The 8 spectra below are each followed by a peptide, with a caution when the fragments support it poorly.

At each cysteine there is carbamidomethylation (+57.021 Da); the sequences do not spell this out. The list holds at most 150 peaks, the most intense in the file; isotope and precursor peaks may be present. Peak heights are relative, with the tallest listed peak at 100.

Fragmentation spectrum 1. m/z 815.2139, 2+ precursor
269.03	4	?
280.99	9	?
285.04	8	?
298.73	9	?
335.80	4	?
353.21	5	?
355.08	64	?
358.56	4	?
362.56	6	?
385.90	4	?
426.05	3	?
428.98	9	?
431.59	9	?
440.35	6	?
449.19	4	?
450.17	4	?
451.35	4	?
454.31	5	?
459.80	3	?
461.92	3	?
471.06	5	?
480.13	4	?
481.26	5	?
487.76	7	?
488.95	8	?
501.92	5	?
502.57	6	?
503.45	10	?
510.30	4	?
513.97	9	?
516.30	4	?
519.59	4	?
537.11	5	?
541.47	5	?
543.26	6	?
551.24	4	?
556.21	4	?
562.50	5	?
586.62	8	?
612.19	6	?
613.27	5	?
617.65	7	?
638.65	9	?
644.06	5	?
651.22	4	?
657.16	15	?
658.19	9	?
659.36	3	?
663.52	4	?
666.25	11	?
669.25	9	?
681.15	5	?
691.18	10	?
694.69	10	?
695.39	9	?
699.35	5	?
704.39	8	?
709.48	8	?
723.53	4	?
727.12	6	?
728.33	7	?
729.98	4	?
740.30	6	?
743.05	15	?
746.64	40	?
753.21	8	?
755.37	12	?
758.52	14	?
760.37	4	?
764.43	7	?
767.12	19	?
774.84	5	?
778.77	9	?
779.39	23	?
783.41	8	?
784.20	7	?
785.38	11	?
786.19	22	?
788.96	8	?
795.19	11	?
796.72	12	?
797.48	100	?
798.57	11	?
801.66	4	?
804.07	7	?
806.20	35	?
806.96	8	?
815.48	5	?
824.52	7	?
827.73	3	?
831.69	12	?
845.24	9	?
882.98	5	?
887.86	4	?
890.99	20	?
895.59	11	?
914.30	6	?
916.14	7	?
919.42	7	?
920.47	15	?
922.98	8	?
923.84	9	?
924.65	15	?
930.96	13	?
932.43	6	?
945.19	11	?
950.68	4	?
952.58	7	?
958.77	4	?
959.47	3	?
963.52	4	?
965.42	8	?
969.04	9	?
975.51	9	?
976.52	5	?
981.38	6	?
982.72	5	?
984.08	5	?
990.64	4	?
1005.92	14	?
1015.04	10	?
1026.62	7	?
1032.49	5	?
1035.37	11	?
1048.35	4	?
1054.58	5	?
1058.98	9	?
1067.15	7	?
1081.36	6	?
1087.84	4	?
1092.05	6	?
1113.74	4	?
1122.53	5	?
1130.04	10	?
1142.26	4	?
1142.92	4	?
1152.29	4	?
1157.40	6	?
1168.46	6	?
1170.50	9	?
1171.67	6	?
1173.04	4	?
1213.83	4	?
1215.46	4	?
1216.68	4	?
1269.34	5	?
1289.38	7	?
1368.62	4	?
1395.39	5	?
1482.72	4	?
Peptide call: no confident match

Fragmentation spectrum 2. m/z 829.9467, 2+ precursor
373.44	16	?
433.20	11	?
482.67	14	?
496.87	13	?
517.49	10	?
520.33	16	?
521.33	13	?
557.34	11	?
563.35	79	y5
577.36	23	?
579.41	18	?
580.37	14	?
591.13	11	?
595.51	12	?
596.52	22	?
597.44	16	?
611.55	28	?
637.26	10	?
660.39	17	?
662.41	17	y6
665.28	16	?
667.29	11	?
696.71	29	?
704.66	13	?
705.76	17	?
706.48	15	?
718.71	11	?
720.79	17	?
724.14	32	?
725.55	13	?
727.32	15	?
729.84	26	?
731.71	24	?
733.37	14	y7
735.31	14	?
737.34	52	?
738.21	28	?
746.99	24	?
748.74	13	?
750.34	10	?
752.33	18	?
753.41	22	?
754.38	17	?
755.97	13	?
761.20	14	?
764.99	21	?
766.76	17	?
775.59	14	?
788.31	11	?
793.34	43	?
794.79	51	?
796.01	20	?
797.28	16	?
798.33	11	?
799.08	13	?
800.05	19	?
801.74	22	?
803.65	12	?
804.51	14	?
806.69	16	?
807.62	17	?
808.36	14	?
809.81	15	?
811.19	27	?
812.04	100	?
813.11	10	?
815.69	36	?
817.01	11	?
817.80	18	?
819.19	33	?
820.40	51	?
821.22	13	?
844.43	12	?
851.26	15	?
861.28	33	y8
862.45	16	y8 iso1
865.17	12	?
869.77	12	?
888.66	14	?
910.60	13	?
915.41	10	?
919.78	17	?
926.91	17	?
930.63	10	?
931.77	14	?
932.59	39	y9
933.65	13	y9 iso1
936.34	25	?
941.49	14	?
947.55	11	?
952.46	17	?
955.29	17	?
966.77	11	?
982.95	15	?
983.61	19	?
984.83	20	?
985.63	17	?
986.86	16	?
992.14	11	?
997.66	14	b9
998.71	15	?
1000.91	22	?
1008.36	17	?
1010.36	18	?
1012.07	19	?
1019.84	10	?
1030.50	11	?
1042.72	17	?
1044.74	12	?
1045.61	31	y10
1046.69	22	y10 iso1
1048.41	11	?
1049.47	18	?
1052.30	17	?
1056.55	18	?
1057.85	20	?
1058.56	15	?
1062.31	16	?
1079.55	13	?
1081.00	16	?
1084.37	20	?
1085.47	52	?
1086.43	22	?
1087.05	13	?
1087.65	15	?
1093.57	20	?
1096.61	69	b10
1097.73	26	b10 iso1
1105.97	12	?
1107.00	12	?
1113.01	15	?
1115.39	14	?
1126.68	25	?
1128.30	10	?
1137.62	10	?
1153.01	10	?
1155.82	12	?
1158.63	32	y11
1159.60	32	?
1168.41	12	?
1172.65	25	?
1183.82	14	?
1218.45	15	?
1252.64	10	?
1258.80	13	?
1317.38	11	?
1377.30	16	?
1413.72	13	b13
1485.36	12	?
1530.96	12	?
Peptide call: SLWNLIAQAVSTEAR
Assignment confidence: high

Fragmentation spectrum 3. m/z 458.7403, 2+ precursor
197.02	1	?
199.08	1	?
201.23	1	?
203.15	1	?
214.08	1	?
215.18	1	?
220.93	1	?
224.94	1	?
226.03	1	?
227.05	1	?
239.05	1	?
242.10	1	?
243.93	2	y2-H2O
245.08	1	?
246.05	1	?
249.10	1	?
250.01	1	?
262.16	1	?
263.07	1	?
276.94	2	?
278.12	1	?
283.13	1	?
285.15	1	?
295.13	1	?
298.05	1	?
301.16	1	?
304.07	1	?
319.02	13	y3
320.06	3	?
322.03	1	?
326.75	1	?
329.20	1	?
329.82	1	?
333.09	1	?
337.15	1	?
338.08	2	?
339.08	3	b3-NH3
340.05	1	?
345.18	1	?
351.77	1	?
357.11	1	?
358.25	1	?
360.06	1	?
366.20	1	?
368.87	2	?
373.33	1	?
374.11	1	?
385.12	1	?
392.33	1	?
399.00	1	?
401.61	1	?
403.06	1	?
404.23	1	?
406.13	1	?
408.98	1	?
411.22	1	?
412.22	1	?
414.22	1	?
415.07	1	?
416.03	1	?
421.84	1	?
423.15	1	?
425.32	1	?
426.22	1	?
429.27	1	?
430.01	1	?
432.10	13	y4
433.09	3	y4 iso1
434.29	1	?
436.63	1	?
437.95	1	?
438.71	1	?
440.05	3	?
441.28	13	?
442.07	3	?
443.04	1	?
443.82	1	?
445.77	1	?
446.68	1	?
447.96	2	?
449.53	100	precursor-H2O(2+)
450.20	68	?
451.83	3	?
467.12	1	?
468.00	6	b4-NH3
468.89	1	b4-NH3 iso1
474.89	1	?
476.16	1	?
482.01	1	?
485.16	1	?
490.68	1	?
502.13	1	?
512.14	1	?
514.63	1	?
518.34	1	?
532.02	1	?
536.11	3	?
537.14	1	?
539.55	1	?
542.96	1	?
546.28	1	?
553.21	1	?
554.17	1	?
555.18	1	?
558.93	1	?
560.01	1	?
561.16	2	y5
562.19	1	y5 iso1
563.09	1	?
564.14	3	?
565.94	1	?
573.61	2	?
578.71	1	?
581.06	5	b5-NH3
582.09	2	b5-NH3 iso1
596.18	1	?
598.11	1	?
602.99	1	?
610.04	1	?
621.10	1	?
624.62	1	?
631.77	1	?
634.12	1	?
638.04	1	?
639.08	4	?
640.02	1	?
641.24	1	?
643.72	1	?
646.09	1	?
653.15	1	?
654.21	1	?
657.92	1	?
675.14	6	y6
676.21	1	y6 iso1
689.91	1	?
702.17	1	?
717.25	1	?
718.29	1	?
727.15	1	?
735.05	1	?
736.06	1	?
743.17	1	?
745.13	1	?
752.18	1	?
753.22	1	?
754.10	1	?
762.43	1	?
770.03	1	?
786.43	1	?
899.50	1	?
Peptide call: QLNELGDK
Assignment confidence: medium

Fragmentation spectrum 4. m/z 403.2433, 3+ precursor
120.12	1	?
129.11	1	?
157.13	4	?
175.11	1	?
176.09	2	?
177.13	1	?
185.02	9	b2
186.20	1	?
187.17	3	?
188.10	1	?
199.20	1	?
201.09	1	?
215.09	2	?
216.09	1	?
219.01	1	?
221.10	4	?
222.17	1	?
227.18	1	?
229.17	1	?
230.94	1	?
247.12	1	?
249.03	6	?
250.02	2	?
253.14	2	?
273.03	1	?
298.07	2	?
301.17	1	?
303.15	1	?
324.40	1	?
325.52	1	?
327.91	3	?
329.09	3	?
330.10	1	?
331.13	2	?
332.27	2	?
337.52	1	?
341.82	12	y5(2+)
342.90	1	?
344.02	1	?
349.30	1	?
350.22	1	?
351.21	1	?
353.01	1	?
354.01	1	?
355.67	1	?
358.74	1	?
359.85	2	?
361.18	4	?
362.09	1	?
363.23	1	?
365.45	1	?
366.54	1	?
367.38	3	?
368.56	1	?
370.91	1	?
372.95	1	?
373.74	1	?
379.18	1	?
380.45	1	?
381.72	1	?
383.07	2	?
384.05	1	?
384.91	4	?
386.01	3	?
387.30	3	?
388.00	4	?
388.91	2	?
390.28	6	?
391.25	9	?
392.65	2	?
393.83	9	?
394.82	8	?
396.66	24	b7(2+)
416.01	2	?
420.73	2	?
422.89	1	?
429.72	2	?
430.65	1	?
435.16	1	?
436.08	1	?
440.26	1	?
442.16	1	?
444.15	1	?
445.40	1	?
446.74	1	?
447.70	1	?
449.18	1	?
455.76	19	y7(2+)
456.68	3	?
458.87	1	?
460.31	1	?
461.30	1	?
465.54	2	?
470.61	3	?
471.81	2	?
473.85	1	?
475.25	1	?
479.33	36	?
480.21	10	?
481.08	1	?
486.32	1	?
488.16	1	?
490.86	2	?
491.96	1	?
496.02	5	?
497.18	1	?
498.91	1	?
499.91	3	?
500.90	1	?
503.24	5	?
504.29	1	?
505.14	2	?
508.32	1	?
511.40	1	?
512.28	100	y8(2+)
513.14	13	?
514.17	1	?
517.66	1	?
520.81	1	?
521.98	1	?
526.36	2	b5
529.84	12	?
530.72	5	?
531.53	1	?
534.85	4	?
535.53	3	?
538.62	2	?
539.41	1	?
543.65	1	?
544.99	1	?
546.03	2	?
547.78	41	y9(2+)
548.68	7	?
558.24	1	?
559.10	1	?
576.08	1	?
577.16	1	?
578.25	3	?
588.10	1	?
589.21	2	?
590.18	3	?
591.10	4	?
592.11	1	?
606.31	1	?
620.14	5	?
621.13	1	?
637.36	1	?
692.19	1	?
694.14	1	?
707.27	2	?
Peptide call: IAIIDHELKR
Assignment confidence: fairly high

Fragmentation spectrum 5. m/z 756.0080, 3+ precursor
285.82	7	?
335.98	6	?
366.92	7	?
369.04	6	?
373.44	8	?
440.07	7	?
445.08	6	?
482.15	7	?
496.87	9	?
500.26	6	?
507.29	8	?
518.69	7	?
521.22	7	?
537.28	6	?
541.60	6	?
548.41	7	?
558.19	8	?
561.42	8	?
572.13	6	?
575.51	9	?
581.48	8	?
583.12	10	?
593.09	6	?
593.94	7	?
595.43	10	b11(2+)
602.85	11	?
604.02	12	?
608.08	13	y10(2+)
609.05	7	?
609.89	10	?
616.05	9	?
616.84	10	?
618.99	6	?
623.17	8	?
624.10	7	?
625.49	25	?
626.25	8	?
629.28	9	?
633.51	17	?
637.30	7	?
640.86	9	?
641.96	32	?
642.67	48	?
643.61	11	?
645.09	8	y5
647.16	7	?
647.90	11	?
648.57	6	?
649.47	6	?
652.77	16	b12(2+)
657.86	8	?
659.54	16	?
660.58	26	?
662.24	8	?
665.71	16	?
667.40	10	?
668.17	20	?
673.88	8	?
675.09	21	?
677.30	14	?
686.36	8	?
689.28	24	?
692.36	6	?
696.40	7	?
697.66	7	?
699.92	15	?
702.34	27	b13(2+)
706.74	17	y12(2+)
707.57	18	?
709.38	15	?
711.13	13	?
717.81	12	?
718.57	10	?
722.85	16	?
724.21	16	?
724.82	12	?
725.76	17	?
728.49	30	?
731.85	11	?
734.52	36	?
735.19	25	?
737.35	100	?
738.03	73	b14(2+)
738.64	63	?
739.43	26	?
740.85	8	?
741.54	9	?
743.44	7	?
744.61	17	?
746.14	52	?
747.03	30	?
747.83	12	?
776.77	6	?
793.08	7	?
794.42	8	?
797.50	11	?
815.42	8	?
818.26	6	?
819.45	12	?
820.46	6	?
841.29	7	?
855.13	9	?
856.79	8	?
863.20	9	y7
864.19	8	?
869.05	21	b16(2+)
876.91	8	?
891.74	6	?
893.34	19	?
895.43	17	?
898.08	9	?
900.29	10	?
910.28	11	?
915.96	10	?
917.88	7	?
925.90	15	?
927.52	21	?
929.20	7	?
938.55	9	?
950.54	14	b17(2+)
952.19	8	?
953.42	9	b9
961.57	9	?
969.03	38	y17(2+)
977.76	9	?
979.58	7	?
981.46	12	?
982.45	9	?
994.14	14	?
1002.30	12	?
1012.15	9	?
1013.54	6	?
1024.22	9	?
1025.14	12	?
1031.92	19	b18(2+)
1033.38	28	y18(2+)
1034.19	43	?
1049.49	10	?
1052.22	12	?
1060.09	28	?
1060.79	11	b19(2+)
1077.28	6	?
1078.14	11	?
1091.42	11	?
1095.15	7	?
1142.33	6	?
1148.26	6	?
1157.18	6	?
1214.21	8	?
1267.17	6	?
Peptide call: TVESGHQDVVHDVAM(ox)DYYGK
Assignment confidence: high

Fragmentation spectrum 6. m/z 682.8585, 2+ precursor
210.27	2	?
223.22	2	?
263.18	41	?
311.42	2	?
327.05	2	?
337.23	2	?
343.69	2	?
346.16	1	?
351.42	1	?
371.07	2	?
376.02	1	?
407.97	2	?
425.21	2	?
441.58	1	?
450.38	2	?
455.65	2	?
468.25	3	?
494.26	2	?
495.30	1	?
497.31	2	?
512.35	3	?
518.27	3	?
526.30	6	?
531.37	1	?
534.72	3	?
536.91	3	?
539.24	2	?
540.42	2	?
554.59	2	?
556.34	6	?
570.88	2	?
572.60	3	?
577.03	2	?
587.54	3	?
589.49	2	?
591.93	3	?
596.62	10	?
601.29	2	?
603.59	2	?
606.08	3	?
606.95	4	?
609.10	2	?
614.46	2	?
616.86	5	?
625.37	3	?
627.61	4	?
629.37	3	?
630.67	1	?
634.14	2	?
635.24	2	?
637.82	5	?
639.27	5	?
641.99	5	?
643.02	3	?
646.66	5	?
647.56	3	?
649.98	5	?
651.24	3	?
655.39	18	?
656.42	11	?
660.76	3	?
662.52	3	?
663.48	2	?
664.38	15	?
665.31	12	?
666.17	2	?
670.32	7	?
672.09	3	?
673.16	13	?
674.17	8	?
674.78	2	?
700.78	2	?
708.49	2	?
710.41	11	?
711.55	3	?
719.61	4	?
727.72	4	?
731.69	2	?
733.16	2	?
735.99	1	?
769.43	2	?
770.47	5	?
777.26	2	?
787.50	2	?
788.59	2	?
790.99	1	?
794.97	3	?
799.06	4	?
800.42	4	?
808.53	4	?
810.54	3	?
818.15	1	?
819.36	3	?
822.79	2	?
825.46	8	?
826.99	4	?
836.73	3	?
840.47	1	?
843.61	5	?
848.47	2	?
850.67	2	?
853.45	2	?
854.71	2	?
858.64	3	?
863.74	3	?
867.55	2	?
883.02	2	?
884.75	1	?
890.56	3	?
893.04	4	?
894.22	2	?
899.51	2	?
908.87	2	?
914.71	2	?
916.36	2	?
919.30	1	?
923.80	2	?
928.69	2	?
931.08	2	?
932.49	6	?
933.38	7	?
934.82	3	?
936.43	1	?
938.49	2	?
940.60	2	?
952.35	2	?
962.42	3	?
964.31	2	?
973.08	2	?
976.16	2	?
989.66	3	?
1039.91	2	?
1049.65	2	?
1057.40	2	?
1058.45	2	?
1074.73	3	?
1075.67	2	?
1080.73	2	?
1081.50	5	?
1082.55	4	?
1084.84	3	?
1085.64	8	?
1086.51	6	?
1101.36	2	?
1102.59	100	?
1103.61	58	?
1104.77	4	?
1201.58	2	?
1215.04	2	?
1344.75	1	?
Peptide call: no reliable match

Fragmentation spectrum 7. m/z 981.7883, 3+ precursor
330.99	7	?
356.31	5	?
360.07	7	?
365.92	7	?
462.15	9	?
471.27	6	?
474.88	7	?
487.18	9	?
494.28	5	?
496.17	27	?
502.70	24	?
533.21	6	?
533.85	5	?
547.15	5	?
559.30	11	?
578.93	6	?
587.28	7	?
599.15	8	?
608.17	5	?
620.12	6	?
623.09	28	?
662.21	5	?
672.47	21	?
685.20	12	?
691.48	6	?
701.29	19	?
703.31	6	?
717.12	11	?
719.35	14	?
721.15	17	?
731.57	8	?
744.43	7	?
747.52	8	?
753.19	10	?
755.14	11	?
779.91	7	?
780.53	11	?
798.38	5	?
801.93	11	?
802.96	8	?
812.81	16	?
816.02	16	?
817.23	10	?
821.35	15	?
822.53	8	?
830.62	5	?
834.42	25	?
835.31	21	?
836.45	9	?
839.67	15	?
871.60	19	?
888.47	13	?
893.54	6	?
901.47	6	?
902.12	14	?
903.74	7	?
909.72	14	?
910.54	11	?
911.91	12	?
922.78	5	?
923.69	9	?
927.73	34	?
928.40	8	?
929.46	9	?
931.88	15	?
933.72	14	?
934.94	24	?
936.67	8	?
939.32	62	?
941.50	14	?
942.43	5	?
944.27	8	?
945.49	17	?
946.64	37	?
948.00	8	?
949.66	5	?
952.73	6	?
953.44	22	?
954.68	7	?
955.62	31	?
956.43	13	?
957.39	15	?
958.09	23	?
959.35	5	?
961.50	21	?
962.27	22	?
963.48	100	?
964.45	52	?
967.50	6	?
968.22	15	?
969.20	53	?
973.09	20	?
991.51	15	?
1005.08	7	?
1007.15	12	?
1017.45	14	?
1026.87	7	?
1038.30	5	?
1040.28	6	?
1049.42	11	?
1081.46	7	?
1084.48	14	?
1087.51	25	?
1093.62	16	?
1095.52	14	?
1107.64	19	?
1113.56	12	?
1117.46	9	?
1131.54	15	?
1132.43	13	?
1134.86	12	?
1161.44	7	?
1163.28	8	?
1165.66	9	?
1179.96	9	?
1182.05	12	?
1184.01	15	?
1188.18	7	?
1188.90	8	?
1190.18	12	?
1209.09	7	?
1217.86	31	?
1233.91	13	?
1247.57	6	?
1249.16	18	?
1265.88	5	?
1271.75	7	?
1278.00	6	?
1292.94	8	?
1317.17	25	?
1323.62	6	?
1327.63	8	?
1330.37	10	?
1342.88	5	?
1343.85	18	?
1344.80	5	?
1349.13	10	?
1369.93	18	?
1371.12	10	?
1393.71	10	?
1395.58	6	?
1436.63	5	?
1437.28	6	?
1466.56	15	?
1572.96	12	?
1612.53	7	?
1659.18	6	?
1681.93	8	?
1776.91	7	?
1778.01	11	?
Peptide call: no reliable match

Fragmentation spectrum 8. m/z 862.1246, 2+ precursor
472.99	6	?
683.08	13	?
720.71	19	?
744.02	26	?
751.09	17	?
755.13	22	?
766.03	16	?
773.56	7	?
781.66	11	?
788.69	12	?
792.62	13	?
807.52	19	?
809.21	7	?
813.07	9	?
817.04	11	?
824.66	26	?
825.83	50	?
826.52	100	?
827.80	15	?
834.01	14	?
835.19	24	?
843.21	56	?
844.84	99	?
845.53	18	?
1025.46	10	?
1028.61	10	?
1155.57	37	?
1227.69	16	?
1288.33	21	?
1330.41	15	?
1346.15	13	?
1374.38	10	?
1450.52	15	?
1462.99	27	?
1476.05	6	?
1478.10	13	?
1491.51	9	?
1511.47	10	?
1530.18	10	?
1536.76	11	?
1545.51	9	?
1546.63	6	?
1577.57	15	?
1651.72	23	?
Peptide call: unknown

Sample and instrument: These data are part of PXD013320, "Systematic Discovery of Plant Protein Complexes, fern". Origin (species): Ceratopteris richardii. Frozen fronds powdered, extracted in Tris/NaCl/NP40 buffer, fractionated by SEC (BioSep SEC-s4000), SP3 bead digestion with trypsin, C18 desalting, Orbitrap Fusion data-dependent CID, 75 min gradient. The peptides result from digestion with trypsin. Measurements were performed with Orbitrap Fusion as the instrument. Fragment tolerance: 0.5 m/z.